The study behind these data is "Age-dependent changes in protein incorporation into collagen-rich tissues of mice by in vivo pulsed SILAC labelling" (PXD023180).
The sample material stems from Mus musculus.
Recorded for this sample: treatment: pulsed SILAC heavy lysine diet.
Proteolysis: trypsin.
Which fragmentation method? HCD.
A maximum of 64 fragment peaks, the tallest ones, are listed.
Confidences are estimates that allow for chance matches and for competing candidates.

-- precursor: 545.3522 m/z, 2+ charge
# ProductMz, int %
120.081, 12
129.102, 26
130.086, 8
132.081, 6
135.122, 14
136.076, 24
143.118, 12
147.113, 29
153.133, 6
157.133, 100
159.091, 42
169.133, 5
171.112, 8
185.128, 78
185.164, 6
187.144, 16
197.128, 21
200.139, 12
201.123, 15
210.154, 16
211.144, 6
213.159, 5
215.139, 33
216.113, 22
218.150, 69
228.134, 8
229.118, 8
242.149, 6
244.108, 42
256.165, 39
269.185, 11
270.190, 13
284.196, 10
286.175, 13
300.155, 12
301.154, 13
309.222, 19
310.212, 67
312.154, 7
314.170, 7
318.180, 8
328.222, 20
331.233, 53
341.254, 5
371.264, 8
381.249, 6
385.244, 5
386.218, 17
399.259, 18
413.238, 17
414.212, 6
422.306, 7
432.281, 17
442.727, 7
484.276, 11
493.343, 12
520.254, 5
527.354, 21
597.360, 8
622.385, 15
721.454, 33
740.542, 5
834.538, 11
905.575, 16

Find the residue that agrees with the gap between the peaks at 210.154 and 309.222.
The gap amounts to 99.068; the matching residue is valine (V) at residue mass 99.068.

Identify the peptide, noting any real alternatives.
IAALFMK[+6.0201]VGK[+6.0201] 90%

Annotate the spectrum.
* 120.081 = immonium F
* 135.122 = y1-H2O
* 153.133 = y1
* 157.133 = a2
* 185.128 = b2
* 210.154 = y2
* 256.165 = b3
* 309.222 = y3
* 834.538 = y7
* 905.575 = y8

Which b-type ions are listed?
b2 and b3.

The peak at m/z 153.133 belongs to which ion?
You are looking at y1 at m/z 153.133, which corresponds to the last residue (K), charge 1+.

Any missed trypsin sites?
No missed sites.

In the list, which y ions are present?
y1, y2, y3, y7 and y8.